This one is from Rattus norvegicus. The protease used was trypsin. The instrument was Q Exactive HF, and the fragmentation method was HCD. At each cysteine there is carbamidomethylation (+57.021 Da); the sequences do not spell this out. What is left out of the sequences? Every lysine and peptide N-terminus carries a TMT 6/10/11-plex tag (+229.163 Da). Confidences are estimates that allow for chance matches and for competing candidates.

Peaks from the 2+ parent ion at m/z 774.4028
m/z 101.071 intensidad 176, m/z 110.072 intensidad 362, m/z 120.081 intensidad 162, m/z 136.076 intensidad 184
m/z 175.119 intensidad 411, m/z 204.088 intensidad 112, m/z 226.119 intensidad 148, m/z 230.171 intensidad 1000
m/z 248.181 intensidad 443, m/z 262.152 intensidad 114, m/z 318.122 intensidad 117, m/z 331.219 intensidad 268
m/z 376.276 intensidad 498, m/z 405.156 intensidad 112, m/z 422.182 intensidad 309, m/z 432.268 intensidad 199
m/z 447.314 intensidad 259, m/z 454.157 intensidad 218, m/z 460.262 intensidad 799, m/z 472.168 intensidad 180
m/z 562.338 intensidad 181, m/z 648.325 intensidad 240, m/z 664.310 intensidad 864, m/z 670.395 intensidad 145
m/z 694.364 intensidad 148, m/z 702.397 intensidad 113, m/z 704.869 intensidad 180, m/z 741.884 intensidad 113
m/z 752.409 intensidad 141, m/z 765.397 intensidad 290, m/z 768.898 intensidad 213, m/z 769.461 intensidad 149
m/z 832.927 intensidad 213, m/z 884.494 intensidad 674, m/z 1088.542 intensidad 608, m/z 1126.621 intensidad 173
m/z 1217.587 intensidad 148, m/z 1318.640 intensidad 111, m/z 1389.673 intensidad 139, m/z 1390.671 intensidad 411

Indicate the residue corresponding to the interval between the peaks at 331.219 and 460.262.
The residue mass of glutamate (E) is 129.043, which matches the gap of 129.043.

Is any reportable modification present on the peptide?
None to report.

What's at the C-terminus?
Arginine, R.

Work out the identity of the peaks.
{"y1 +R": 175.119, "y3 +SC": 422.182, "y5 +LE": 664.310, "y9": 1088.542, "y10 +E": 1217.587, "b1 +T": 331.219, "b2 +E": 460.262, "b4 +PL": 670.395, "b5 +V": 769.461, "b6 +D": 884.494, "b8 +LE": 1126.621, "y2-NH3": 318.122, "y3-NH3": 405.156, "a2": 432.268, "parent-H2O^2": 765.397, "intact tag": 230.171}

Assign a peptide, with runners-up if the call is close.
1. TEPLVDLESCR: 99%

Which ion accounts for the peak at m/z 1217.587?
Peak m/z 1217.587 -> y10: the last 10 residues (EPLVDLESCR), charge 1+.

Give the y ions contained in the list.
y1, y3, y5, y9 and y10.

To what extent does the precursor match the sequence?
Theoretical m/z = 774.4005, thus error = +3.0 ppm.

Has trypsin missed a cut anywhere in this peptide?
There are none.